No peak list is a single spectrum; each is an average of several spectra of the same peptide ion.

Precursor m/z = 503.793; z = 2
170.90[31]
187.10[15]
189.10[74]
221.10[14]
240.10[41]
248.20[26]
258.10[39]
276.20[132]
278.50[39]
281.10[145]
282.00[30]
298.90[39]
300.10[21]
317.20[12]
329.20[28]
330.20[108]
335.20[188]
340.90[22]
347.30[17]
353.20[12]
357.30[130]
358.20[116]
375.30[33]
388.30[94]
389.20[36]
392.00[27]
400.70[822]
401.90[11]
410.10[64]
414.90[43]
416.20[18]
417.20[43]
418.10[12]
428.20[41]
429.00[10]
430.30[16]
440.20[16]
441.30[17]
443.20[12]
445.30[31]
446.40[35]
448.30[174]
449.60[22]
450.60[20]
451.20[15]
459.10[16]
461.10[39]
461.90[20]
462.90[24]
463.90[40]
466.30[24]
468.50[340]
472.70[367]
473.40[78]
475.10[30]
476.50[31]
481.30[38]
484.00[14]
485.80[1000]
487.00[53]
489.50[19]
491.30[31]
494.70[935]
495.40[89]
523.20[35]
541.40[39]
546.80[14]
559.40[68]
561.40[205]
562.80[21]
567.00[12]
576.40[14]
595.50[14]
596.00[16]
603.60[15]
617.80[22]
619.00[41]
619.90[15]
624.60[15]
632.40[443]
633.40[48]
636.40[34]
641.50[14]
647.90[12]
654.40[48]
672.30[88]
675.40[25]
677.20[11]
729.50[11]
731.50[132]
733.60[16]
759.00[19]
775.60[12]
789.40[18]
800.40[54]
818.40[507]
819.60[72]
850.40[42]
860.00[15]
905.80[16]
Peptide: TSSVAIISTK (0.99)
PTMs: none
Source protein: Protein arg11, mitochondrial (arg11, P31318)
Protein positions: 317-326
Species: Schizosaccharomyces pombe
Identified fragments: 494.70: precursor-H2O++; 818.40: y8; 632.40: y6; 561.40: y5; 335.20: y3; 448.30: y4; 281.10: y5++; 731.50: y7; 276.20: b3; 357.30: b4-H2O or y7-H2O++; 672.30: b7; 189.10: b2; 819.60: y8 iso1; 559.40: b6; 654.40: b7-H2O; 633.40: y6 iso1; 428.20: b5-H2O; 258.10: b3-H2O; 541.40: b6-H2O; 375.30: b4

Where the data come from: Sample origin: Schizosaccharomyces pombe. The peptide ions were fragmented by CID. The fragment scans are low resolution (about ±0.5 m/z).